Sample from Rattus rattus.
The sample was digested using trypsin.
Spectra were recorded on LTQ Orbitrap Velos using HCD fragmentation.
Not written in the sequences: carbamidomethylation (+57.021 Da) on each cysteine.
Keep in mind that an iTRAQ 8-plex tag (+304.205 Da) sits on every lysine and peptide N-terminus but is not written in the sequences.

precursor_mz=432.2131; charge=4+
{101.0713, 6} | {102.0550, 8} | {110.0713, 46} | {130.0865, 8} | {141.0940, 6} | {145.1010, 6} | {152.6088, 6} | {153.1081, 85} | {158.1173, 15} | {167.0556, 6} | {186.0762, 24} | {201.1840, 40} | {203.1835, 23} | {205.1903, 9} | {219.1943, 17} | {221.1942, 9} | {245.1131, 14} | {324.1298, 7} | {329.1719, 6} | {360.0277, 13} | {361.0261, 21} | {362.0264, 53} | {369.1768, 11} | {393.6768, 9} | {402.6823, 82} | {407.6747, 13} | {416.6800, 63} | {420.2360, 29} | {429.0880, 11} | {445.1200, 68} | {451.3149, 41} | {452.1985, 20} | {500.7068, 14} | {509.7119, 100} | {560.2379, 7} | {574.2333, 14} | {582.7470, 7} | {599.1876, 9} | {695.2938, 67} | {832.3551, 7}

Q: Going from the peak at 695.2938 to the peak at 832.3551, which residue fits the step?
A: Here the gap is 137.0613, a match for histidine (H) with its residue mass of 137.0589.

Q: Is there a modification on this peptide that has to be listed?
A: No reportable modification.

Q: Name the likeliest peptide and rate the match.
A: DCDHADEQK 99%

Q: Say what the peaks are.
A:
y1: 451.3149
b1: 420.2360
b3: 695.2938
b4: 832.3551
b4++: 416.6800
b5++: 452.1985
b6++: 509.7119
b7++: 574.2333
b4-H2O++: 407.6747
b6-H2O++: 500.7068
DHA internal: 324.1298
imm. Q: 101.0713
imm. E: 102.0550
imm. H: 110.0713